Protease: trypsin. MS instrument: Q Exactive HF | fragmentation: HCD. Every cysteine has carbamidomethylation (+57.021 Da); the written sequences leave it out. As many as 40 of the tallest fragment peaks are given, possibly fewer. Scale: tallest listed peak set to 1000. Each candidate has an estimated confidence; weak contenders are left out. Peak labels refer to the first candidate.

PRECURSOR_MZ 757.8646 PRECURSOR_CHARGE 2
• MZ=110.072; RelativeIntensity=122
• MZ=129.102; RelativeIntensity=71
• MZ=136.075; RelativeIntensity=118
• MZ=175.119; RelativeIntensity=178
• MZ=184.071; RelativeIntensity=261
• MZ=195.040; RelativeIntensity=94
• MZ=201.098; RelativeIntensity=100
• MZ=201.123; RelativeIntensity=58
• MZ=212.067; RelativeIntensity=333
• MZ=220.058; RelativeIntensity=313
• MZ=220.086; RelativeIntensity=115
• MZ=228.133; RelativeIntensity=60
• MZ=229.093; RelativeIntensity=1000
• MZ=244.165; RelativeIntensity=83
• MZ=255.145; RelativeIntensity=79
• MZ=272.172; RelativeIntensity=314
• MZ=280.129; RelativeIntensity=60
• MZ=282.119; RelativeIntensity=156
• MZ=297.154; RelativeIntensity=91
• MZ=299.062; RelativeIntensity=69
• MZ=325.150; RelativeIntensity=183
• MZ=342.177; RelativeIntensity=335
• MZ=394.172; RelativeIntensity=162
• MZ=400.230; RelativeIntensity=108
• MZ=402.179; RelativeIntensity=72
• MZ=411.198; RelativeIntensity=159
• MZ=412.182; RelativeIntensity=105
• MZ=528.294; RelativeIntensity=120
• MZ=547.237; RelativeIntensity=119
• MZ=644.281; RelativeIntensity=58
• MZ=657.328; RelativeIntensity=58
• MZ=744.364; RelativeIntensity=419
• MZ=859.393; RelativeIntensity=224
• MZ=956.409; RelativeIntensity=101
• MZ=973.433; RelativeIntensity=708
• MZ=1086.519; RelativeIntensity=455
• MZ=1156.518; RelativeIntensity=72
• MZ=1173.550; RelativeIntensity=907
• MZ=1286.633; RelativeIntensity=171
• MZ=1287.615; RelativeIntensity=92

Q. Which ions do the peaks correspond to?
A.
175.12	y1
201.10	a2
201.12	LS internal
212.07	b2-NH3
228.13	NL internal
229.09	b2
255.15	y2-NH3
272.17	y2
325.15	b3-NH3
342.18	b3
400.23	y3
411.20	b4-H2O
412.18	b4-NH3
528.29	y4
657.33	y5
744.36	y6
859.39	y7
956.41	y8-NH3
973.43	y8
1086.52	y9
1156.52	y10-NH3
1173.55	y10
1286.63	y11

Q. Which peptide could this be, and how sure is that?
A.
- NNLSINDSEQQPR - secure

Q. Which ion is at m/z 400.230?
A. Ion y3 is the peak at m/z 400.230: the last 3 residues (QPR), charge 1+.